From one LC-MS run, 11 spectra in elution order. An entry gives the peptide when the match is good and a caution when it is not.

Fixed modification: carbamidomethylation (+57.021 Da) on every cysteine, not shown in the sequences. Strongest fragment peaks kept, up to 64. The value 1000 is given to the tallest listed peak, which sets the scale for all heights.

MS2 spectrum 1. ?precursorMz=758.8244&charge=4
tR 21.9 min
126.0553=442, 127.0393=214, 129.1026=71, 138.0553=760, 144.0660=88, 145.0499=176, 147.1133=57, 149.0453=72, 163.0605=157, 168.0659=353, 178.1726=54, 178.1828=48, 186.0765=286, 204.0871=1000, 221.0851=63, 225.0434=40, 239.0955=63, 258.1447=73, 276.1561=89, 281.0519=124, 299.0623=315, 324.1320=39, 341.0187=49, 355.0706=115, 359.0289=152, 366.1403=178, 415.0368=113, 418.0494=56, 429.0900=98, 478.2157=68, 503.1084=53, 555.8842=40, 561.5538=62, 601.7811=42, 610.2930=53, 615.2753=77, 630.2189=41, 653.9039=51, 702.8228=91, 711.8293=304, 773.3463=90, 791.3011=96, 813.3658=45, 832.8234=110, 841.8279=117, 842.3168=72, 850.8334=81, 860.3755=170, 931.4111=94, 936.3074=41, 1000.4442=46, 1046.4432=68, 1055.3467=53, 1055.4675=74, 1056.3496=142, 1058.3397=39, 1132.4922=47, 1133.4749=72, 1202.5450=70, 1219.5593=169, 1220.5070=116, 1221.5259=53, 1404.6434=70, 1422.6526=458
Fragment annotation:
147.11,y1 +K
276.16,y2 +E
478.22,y4 +SD
615.28,y5 +H
773.35,y7 +SA
860.38,y8 +S
931.41,y9 +A
1046.44,y10 +N[Deamidated]
1133.47,y11 +S
1220.51,y12 +S
129.10,y1-H2O
258.14,y2-H2O
791.30,b15-NH3^2
841.83,b16-NH3^2
Proposed peptide: QGHSDSHYSSHSSSNTLSSN[Deamidated]ASSAHSDEK 0.70 or Q[Deamidated]GHSDSHYSSHSSSNTLSSNASSAHSDEK 0.05 or QGHSDSHYSSHSSSNTLSSNASSAHSDEK selected as M+1 0.05 or anything else 0.20

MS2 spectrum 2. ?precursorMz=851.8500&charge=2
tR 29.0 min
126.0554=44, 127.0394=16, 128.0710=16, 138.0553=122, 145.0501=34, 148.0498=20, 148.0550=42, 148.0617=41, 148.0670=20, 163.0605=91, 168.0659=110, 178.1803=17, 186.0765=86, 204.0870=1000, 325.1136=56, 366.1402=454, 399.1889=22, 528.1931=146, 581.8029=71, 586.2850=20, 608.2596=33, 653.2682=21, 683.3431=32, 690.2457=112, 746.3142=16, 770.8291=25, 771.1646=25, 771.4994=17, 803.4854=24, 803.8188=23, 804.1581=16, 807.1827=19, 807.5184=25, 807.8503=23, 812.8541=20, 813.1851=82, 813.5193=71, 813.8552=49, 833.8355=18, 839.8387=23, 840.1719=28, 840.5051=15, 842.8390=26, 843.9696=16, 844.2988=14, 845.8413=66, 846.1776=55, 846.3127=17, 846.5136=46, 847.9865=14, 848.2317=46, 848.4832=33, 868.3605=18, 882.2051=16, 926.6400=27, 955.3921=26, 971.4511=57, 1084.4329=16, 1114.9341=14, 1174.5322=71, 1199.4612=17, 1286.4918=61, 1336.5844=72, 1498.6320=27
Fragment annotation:
653.27,y6
868.36,y8 +SQ
955.39,y9 +S
1084.43,y10 +E
1199.46,y11 +N[Deamidated]
1286.49,y12 +S
399.19,b4-H2O
842.84,p-H2O^2
Proposed peptide: DSTISN[Deamidated]ESSQSCSSGR 0.90
PTMs: deamidation on N6; Theoretical neutral mass: 1701.6748 Da; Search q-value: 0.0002

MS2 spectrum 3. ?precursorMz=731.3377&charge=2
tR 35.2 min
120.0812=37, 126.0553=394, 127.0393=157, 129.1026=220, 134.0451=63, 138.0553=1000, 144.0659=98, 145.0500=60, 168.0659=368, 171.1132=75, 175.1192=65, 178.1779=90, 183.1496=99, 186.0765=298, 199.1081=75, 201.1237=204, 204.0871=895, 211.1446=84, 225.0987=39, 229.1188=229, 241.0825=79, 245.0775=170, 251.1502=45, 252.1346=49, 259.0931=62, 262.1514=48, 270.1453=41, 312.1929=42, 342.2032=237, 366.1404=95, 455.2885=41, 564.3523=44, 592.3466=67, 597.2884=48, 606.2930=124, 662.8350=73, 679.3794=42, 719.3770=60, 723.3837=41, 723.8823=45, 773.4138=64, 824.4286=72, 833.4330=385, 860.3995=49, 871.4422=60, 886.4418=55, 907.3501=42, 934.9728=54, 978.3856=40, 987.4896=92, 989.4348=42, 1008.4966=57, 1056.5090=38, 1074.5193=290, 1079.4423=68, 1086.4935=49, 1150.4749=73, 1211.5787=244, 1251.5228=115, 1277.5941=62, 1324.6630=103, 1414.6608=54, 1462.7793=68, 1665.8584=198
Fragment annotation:
134.05,y1 +D
259.09,b2 +EE
860.40,b7
1086.49,b9 +PE
245.08,y2-H2O
241.08,b2-H2O
Proposed peptide: EEKTEDKPEIED 0.60 or anything else 0.40

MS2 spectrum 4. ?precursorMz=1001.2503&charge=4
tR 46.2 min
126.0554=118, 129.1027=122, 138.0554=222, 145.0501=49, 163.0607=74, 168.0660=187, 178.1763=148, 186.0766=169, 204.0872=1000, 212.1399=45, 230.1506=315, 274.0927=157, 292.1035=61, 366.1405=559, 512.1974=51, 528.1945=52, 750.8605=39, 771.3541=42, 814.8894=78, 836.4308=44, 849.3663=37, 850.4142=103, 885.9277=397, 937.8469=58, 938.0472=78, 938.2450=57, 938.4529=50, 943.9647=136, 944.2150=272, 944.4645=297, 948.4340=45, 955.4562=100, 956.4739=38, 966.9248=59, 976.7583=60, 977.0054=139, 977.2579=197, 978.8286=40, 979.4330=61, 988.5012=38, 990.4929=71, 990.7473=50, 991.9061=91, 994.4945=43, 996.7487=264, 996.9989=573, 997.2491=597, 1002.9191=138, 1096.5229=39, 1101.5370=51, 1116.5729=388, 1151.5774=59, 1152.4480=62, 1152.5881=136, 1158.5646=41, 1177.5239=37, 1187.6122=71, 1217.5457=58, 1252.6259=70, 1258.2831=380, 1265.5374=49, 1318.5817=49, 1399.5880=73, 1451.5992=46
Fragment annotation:
836.43,y7
994.49,y9 +GT
997.00,y19^2
1116.57,y22^2 +PAA
1187.61,y24^2 +AA
1096.52,y33^3
1158.56,y35^3 +SV
1258.28,y38^3 +PMA
943.96,y38^4
230.15,b2 +TK
750.86,b15^2
814.89,b16^2 +Q
850.41,b17^2 +A
885.93,b18^2 +A
129.10,y1-H2O
938.45,y18-H2O^2
988.50,y19-NH3^2
212.14,b2-H2O
976.76,p-H3PO4^4
996.75,p-H2O^4
944.22,y38^4 iso1
944.46,y38^4 iso2
977.01,p-H3PO4^4 iso1
977.26,p-H3PO4^4 iso2
Proposed peptide: TKPMASVSNAHTSSTQAAPAAVTAPTLSSNQGTPTS[Phospho]PVKK 0.80 or TKPMASVSNAHTSSTQAAPAAVTAPTLSSNQGTPT[Phospho]SPVKK 0.05 or anything else 0.15
The fragments leave the site open.

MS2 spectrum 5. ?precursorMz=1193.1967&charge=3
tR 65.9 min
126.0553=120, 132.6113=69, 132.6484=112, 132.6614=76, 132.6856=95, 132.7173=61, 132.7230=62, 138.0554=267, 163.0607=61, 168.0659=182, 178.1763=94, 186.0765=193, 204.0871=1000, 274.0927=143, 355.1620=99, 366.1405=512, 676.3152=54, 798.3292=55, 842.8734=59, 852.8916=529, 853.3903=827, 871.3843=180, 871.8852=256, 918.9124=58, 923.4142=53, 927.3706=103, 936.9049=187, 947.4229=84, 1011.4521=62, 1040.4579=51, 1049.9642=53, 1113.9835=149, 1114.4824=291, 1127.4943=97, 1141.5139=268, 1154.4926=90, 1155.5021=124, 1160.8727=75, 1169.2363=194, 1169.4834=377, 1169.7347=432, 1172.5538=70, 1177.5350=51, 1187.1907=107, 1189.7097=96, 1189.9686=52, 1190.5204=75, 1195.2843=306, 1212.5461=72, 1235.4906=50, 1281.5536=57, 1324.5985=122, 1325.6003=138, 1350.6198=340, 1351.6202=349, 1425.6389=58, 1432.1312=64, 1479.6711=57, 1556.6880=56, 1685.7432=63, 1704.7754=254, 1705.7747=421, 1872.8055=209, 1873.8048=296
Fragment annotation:
798.33,y7
927.37,y8 +E
1040.46,y9 +I
1154.49,y10 +N
1350.62,y12 +PV
1479.67,y13 +E
1705.77,y15 +PQ[Deamidated]
853.39,y15^2
918.91,y16^2 +M
947.42,y17^2 +G
1011.45,y18^2 +Q
1127.49,y20^2 +TM
1324.60,b12
1425.64,b13 +T
1556.69,b14 +M
842.87,b15^2 +Q
871.38,b16^2 +G
1872.81,b17 +M
936.90,b17^2
1049.96,b19^2 +PQ[Deamidated]
1114.48,b20^2 +E
1212.55,b22^2 +PV
1187.19,p-H2O^3
871.89,b16^2 iso1
1155.50,y10 iso1
1325.60,b12 iso1
1351.62,y12 iso1
1873.80,b17 iso1
Proposed peptide: YVSSDGTEKEEVTMQGMPQ[Deamidated]EPVNIEDGDNYSK 0.75 or YVSSDGTEKEEVTMQGMPQEPVN[Deamidated]IEDGDNYSK 0.05 or YVSSDGTEKEEVTMQGMPQEPVNIEDGDNYSK selected as M+1 0.05 or anything else 0.15

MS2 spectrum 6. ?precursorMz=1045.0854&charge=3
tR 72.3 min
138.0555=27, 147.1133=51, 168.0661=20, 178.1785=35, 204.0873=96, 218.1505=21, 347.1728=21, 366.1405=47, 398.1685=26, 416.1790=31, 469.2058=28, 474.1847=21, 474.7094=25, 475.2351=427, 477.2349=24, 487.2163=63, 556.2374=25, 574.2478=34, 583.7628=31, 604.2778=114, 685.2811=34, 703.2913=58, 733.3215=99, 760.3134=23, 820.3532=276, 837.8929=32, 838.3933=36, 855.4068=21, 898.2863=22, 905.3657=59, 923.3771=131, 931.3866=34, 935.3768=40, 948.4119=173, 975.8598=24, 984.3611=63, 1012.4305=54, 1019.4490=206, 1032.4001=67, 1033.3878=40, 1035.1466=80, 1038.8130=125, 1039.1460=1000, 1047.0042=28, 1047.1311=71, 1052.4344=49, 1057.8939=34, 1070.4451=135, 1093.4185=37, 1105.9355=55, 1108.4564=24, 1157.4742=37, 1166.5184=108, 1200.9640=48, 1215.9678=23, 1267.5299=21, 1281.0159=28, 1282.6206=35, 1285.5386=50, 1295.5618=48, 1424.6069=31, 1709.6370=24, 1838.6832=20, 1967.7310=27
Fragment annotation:
147.11,y1 +K
218.15,y2 +A
475.24,y4 +PC
604.28,y5 +E
733.32,y6 +E
820.35,y7 +S
948.41,y8 +Q
474.71,y8^2
1019.45,y9 +A
1166.52,y10 +F
583.76,y10^2
1295.56,y11 +E
1424.61,y12 +E
1032.40,y17^2
1105.94,y18^2 +F
416.18,b4
487.22,b5 +A
574.25,b6 +S
703.29,b7 +E
760.31,b8 +G
923.38,b9 +Y
1070.45,b10 +F
1157.47,b11 +S
1285.54,b12 +Q
1709.64,b15 +S[Phospho]QE
1838.68,b16 +E
1967.73,b17 +E
931.39,y8-NH3
398.17,b4-H2O
469.21,b5-H2O
556.24,b6-H2O
685.28,b7-H2O
905.37,b9-H2O
1052.43,b10-H2O
1267.53,b12-H2O
1012.43,p-H3PO4^3
347.17,int(FAQ)
474.18,int(QSEE)
Proposed peptide: EGTQASEGYFSQS[Phospho]QEEEFAQSEEPCAK 0.95
PTMs: phosphorylation on S13; Theoretical neutral mass: 3132.2180 Da; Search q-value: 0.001

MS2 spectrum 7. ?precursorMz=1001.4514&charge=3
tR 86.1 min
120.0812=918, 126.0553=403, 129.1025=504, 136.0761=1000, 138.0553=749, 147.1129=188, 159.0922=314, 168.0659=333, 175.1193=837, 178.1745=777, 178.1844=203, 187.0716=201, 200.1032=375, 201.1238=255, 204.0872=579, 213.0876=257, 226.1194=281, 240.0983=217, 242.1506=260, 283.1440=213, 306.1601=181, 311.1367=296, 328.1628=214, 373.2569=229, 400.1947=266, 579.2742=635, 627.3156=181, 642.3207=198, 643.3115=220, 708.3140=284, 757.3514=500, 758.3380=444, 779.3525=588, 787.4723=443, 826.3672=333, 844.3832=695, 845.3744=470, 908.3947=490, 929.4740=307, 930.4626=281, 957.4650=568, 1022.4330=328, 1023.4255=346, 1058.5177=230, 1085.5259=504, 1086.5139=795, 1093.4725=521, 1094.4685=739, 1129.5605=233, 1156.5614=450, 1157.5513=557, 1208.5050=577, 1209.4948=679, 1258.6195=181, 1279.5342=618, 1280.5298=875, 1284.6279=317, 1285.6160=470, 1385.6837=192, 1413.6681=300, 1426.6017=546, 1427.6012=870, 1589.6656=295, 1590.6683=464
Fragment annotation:
175.12,y1 +R
306.16,y2 +M
579.27,y4 +SW
708.31,y5 +Q[Deamidated]
779.35,y6 +A
908.39,y7 +E
1022.43,y8 +N
1093.47,y9 +A
1208.51,y10 +D
1279.53,y11 +A
1426.60,y12 +F
1589.67,y13 +Y
1023.43,y17^2
400.19,b3 +RQD
642.32,b5 +LE
757.35,b6 +D
844.38,b7 +S
957.47,b8 +L
1085.53,b9 +Q
1156.56,b10 +A
1285.62,b11 +Q[Deamidated]
643.31,b11^2
1413.67,b12 +Q
826.37,b7-H2O
929.47,a8
187.07,int(AD)
200.10,int(QA)
201.12,int(SL)
242.15,int(LQ)
120.08,immonium F
136.08,immonium Y
159.09,immonium W
1280.53,y11 iso1
1427.60,y12 iso1
1590.67,y13 iso1
Proposed peptide: RQDLEDSLQAQ[Deamidated]QYFADANEAQ[Deamidated]SWMR 0.65 or RQDLEDSLQ[Deamidated]AQQYFADANEAQ[Deamidated]SWMR 0.20 or RQDLEDSLQAQQ[Deamidated]YFADANEAQ[Deamidated]SWMR 0.15
The fragments leave the site open.

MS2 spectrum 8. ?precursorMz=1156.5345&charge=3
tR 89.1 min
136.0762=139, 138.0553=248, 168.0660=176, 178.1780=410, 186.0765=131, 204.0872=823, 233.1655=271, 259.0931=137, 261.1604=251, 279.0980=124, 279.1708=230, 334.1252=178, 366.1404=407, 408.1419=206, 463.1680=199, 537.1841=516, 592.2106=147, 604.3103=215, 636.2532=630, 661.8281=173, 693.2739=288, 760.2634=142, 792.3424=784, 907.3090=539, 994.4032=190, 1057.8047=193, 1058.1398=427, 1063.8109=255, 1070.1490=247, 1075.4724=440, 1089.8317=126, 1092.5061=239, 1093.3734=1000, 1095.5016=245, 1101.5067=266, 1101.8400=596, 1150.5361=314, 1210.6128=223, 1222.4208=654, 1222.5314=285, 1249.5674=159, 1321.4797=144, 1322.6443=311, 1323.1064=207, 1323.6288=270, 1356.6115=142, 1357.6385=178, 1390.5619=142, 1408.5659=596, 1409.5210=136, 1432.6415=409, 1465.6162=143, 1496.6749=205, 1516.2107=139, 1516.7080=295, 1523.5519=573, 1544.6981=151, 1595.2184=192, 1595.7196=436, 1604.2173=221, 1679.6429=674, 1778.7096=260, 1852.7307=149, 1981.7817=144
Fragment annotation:
279.17,y2 +LF
1432.64,y25^2
1496.67,y26^2 +Q
1604.22,y28^2 +SQ
261.16,b2 +LF
604.31,b5 +SQQ
1544.70,b27^2
1595.22,b28^2 +T
233.17,a2
1150.54,p-H2O^3
136.08,immonium Y
1595.72,b28^2 iso1
Proposed peptide: LFSQQGYFLQMHPDGTIDGTKDENSDYTLF 0.60 or anything else 0.40

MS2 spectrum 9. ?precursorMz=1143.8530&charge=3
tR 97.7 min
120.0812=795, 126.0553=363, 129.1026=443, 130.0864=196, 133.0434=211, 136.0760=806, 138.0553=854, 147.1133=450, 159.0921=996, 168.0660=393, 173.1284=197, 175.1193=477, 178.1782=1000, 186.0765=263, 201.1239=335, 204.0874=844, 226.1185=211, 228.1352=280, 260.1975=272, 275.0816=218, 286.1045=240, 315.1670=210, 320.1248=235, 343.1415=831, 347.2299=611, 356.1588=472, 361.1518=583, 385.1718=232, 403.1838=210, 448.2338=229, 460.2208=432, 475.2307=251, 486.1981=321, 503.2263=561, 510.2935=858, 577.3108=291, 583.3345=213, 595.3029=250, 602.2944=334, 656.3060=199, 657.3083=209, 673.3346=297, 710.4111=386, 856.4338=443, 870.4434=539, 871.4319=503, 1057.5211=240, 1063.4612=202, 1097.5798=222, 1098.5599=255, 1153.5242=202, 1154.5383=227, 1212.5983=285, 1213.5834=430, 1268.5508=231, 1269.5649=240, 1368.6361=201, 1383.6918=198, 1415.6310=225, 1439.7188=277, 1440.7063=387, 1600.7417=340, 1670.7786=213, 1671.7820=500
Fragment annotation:
147.11,y1 +K
260.20,y2 +L
347.23,y3 +S
510.29,y4 +Y
710.41,y6 +SI
870.44,y7 +C
1098.56,y9 +N[Deamidated]I
1213.58,y10 +D
1383.69,y12 +GL
1440.71,y13 +G
1600.74,y14 +C
1671.78,y15 +A
361.15,b3 +SSW
460.22,b4 +V
129.10,y1-H2O
130.09,y1-NH3
343.14,b3-H2O
173.13,int(SI-CO)
201.12,int(SI)
228.14,int(GGL)
275.08,int(CGG)
356.16,int(PSGN)
503.23,int(PSGNF)
602.29,int(PSGNFV)
120.08,immonium F
133.04,immonium C(cam)
136.08,immonium Y
159.09,immonium W
Proposed peptide: SSWVMTCAYAPSGNFVACGGLDN[Deamidated]ICSIYSLK 0.85 or anything else 0.15
PTMs: deamidation on N23; Theoretical neutral mass: 3428.5186 Da; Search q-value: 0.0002

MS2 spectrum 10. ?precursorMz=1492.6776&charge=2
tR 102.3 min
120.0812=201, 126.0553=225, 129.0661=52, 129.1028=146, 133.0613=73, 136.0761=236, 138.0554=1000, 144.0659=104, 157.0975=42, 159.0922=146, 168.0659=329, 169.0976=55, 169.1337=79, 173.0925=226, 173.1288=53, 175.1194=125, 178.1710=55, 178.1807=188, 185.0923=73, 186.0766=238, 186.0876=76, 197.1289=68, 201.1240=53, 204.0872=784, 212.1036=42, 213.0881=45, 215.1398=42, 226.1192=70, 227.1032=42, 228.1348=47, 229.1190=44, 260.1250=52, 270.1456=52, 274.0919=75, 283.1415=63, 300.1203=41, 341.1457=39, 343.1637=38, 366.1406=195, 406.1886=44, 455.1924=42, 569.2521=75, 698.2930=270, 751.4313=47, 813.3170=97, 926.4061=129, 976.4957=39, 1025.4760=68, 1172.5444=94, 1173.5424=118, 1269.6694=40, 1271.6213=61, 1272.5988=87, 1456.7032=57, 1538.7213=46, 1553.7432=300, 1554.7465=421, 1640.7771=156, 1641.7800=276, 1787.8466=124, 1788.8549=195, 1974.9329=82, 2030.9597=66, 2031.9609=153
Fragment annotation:
175.12,y1 +R
406.19,y3 +CA
569.25,y4 +Y
698.29,y5 +E
813.32,y6 +D
926.41,y7 +L
1025.48,y8 +V
1172.54,y9 +F
1271.62,y10 +V
1456.70,y12 +GQ
1553.74,y13 +P
1640.78,y14 +S
1787.85,y15 +F
2030.96,y17 +GW
228.13,b2 +LN
343.16,b3 +D
283.14,int(PGQ)
120.08,immonium F
136.08,immonium Y
159.09,immonium W
1173.54,y9 iso1
1554.75,y13 iso1
1641.78,y14 iso1
1788.85,y15 iso1
2031.96,y17 iso1
Proposed peptide: LNDSYSCLGWFSPGQVFVLDEYCAR selected as M+1 0.75 or LN[Deamidated]DSYSCLGWFSPGQVFVLDEYCAR 0.05 or anything else 0.20

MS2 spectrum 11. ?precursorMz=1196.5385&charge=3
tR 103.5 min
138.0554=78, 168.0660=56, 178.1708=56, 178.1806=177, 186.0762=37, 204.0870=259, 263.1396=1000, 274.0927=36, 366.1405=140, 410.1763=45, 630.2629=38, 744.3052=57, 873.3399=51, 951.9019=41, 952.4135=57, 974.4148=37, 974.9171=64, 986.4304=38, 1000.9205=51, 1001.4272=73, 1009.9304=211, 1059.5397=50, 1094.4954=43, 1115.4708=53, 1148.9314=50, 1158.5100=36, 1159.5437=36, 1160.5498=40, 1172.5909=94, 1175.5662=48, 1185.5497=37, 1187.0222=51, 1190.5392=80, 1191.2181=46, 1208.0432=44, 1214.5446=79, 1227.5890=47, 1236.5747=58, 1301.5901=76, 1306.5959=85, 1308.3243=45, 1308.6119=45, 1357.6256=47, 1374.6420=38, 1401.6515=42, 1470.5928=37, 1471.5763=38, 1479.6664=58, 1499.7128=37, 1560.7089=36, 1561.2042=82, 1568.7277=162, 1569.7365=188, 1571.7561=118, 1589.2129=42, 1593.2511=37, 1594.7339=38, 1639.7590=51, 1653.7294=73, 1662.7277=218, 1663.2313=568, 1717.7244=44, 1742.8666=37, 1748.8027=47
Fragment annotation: nothing assigned
Proposed peptide: unknown

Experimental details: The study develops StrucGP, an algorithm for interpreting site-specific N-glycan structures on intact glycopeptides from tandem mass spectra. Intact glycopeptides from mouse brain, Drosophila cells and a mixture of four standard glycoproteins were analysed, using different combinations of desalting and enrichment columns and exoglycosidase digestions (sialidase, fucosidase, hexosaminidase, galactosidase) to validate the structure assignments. Experimental condition: organism: Mus musculus; material: brain; treatment: untreated; extract: MAX glycopeptide enrichment. The proteins underwent trypsin digestion. The mass spectrometer used was Orbitrap Fusion Lumos, with HCD as the fragmentation method.